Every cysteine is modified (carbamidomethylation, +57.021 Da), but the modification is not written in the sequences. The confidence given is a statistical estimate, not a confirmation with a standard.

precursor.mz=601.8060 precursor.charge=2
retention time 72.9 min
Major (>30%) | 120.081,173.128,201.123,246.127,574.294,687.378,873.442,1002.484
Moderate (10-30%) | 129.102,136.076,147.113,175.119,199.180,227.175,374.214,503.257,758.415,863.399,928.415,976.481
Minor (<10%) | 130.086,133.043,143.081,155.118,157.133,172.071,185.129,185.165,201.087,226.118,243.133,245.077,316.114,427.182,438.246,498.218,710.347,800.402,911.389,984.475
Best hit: SLEDALAEAQR [99%]
Formula: C49H83N15O20
Precursor mass error: +3.0 ppm
Matched intensity: 64%
Backbone bonds with an ion: 8 of 10
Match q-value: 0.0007
Neutral mass: 1201.597 Da
Order not shown by the fragments: S1-L2, A9-Q10
What each peak is:
m/z 157.133: internal-AL-CO
m/z 173.128: a2
m/z 175.119: y1
m/z 185.129: internal-AL
m/z 201.087: internal-AE
m/z 201.123: b2
m/z 243.133: internal-LE
m/z 245.077: internal-ED
m/z 316.114: internal-EDA
m/z 374.214: y3
m/z 427.182: b4-H2O
m/z 498.218: b5-H2O
m/z 503.257: y4
m/z 574.294: y5
m/z 687.378: y6
m/z 758.415: y7
m/z 873.442: y8
m/z 984.475: y9-H2O
m/z 1002.484: y9

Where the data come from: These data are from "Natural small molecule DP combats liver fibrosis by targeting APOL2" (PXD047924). Organism of origin: Homo sapiens. Experimental condition: strain: LX-2; material: hepatic stellate cells (live-cell labeling); comparison: 20 µM DP-PT probe versus 20 µM DP-PT probe plus 100 µM DP. The proteins underwent trypsin digestion. The instrument in this experiment was Q Exactive; ions were fragmented by HCD.